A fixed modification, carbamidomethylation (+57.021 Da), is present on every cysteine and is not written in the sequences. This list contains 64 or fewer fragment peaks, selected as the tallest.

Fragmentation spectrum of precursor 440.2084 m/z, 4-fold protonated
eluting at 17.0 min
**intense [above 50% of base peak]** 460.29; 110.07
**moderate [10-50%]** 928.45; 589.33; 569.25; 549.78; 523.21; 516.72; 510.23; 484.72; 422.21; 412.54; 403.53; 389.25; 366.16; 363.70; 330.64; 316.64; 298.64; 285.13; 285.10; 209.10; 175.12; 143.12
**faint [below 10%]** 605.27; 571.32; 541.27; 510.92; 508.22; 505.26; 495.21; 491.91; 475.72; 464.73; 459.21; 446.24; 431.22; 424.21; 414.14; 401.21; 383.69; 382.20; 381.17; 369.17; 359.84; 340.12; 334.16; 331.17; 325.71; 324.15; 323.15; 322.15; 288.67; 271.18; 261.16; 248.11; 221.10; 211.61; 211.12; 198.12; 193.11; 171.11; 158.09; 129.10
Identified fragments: {"y(1) +R": 175.12, "y(3) +TL": 389.25, "y(4) +A": 460.29, "y(5) +E": 589.33, "y(6)++ +H": 363.70, "y(8) +SD": 928.45, "y(8)++": 464.73, "y(10)++ +AV": 549.78, "y(11)+++ +H": 412.54, "y(13)+++ +TH": 491.91, "b(2) +HM[+15.9949]": 285.10, "b(4) +TH": 523.21, "b(5)++ +H": 330.64, "b(6)++ +A": 366.16, "b(8)++ +VS": 459.21, "b(9)++ +D": 516.72, "y(1)-NH3": 158.09, "y(2)-NH3": 271.18, "y(5)-H2O": 571.32, "y(9)-H2O++": 505.26, "y(10)-NH3++": 541.27, "b(2)-CH4SO": 221.10, "b(3)-CH4SO": 322.15, "a(4)": 495.21, "prec-CH4SO++++": 424.21, "internal-AV-CO": 143.12, "internal-AV": 171.11, "internal-HA": 209.10, "internal-SDH": 340.12, "H immonium": 110.07}
Shortlist:
1. HM[+15.9949]THHAVSDHEATLR (confidence 0.99)
Modified residues: oxidation on M2 | Formula: C72H112N26O24S | Calculated monoisotopic mass: 1756.8063 Da | Backbone bonds with an ion: 11 of 14 | Order taken from the database: H1-M2, T3-H4, T13-L14

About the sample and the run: The sample derives from Homo sapiens. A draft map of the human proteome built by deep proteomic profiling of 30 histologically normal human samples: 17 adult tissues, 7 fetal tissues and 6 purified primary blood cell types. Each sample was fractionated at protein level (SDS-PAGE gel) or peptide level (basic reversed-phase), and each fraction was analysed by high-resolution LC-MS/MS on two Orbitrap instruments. Conditions of this sample: clinical group: histologically normal; time: adult; material: platelets; extract: SDS-PAGE gel protein fractionation; method: gel fractionation, LTQ Orbitrap Elite; fraction: 13. Fragmentation technique: HCD.